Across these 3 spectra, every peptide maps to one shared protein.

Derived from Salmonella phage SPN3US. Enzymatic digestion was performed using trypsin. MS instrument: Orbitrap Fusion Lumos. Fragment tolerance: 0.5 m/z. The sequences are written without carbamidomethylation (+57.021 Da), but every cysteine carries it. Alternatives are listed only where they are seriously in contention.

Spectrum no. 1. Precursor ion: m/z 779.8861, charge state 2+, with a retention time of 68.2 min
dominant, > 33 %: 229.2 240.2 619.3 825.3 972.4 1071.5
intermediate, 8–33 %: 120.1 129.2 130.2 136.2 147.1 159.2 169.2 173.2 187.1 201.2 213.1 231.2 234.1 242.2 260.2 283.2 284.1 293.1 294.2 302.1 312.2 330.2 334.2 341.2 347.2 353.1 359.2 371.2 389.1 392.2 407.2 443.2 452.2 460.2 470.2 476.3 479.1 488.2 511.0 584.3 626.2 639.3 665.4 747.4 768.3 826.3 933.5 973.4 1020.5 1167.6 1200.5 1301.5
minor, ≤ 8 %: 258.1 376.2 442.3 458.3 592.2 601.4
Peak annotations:
  147.1 y1+ +K
  234.1 y2+ +S
  347.2 y3+ +L
  476.3 y4+ +E
  639.3 y5+ +Y
  768.3 y6+ +E
  825.3 y7+ +G
  972.4 y8+ +F
  1071.5 y9+ +V
  1200.5 y10+ +E
  1301.5 y11+ +T
  187.1 b2+ +VS
  258.1 b3+ +A
  359.2 b4+ +T
  488.2 b5+ +E
  129.2 y1-H2O+
  330.2 y3-NH3+
  458.3 y4-H2O+
  169.2 b2-H2O+
  240.2 b3-H2O+
  341.2 b4-H2O+
  470.2 b5-H2O+
  159.2 a2+
  460.2 a5+
  120.1 Imm-F
  136.2 Imm-Y
  826.3 y7+ M+1
  973.4 y8+ M+1
Top hit: VSATEVFGEYELSK, confident, 99%

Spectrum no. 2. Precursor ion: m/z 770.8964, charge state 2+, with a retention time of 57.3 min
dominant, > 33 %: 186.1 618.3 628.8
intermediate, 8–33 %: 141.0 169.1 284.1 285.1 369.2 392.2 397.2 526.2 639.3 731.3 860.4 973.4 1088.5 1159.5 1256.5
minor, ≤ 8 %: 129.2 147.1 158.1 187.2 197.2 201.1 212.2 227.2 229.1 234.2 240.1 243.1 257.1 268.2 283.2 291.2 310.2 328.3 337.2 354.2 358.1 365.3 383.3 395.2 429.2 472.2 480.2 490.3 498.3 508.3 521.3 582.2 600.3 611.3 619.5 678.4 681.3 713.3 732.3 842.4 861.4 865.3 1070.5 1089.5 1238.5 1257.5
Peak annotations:
  147.1 y1+ +K
  234.2 y2+ +S
  291.2 y3+ +G
  392.2 y4+ +T
  521.3 y5+ +E
  618.3 y6+ +P
  731.3 y7+ +L
  860.4 y8+ +E
  973.4 y9+ +I
  1088.5 y10+ +D
  1159.5 y11+ +A
  1256.5 y12+ +P
  628.8 y12++
  678.4 y13++ +V
  186.1 b2+ +AN
  285.1 b3+ +V
  681.3 b7+
  600.3 y6-H2O+
  842.4 y8-H2O+
  1070.5 y10-H2O+
  169.1 b2-NH3+
  365.3 b4-NH3+
  158.1 a2+
  257.1 a3+
  732.3 y7+ M+1
  861.4 y8+ M+1
  1089.5 y10+ M+1
  1257.5 y12+ M+1
Top hit: ANVPADIELPETGSK, confident, 99%

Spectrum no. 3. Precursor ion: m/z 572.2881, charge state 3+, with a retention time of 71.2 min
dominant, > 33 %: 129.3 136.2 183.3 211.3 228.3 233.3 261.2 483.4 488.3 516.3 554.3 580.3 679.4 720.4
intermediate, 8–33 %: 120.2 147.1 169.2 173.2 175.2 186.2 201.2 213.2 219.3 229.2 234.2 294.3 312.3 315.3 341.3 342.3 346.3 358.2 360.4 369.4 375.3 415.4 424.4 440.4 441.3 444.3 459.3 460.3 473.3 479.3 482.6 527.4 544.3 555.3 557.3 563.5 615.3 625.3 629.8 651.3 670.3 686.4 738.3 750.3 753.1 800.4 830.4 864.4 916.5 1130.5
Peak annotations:
  147.1 y1+ +K
  294.3 y2+ +M(ox)
  183.3 y3++ +A
  479.3 y4+ +N
  580.3 y5+ +T
  679.4 y6+ +V
  750.3 y7+ +A
  864.4 y8+ +N
  261.2 b2+ +M(ox)I
  375.3 b3+ +N
  488.3 b4+ +L
  651.3 b5+ +Y
  738.3 b6+ +S
  483.4 b8++ +LN
  720.4 b6-H2O+
  233.3 a2+
  460.3 a4+
  136.2 Imm-Y
Top hit: M(ox)INLYSLNAVTNAM(ox)K, confident, 99%

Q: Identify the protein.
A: Uncharacterized protein (SPN3US_0243, G5DEY6).

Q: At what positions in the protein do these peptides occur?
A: MINLYSLNAVTNAMK (1-15), ANVPADIELPETGSK (179-193), VSATEVFGEYELSK (435-448).

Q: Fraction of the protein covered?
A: The protein has 491 residues and they cover 44 of them (9%).